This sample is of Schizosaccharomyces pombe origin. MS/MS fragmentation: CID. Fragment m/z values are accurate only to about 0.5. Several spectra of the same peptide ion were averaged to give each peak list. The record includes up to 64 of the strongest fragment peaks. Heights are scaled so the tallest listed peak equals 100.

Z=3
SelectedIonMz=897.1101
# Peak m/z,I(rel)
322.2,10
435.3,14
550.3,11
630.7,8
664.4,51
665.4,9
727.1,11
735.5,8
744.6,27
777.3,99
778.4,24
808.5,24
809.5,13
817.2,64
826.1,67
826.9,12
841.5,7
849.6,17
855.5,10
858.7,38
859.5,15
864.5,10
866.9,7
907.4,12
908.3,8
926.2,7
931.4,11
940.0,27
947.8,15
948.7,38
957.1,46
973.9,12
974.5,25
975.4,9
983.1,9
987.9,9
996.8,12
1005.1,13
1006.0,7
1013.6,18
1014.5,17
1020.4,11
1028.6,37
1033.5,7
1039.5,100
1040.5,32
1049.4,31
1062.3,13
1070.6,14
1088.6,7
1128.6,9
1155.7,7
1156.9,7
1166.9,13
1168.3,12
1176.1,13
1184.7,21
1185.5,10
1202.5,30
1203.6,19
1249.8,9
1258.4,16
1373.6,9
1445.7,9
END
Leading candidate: YSQVFHLVNNNGNYYVLNDLFR (confidence 0.99)
Formula: C124H177N33O35; Theoretical neutral mass: 2688.3085 Da; Intensity explained: 54%; From protein: Nuclear transport factor 2 (ntf2, Q10100); Protein's organism: Schizosaccharomyces pombe
Peak identities:
y2 322.2
y3 435.3
y4 550.3
y5 664.4
y6 777.3
y8 1039.5
y14 2+ 858.7
y17 2+ 1033.5
b8 974.5
b9 1088.6
b14 2+ 826.1
b15 2+ 907.4
b16 2+ 957.1
b17 2+ 1013.6
b20 2+ 1184.7
b21 2+ 1258.4
y12 2+ or b13 2+ 744.6
b18 2+ or b9-H2O 1070.6
y9 or b10 1202.5
y11 or b12 1373.6
y5 isotope 665.4
y6 isotope 778.4
b8 isotope 975.4
y8 isotope 1040.5